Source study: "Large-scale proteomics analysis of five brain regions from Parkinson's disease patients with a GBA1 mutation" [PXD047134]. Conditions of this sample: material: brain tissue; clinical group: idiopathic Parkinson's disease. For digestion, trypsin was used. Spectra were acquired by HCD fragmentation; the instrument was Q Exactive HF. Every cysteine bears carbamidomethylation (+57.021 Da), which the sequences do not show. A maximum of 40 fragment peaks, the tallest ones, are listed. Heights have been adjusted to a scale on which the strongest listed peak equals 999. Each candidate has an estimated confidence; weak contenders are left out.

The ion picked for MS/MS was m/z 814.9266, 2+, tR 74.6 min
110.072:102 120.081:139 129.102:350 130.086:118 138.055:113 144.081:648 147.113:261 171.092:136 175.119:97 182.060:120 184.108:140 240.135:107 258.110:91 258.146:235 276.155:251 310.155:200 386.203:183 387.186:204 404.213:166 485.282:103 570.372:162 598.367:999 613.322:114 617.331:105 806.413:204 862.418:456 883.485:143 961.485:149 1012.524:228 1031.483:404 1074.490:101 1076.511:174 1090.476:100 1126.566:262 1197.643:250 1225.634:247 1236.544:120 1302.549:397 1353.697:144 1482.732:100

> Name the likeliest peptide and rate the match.
RVASALPGMENVQEK (99%)

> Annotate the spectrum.
147.113 -> y1, 276.155 -> y2, 404.213 -> y3, 617.331 -> y5, 1031.483 -> y9, 485.282 -> b5, 598.367 -> b6, 883.485 -> b9, 1012.524 -> b10, 1126.566 -> b11, 1225.634 -> b12, 613.322 -> b12++, 1353.697 -> b13, 1482.732 -> b14, 129.102 -> y1-H2O, 130.086 -> y1-NH3, 258.146 -> y2-H2O, 386.203 -> y3-H2O, 387.186 -> y3-NH3, 570.372 -> a6, 1197.643 -> a12, 806.413 -> prec-NH3++, 258.110 -> internal QE

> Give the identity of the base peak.
m/z: 598.367 | Ion: b6 | Description: the first 6 residues (RVASAL), charge 1+

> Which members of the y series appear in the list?
y1, y2, y3, y5 and y9.

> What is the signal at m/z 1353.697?
The ion b13 accounts for m/z 1353.697: the first 13 residues (RVASALPGMENVQ), charge 1+.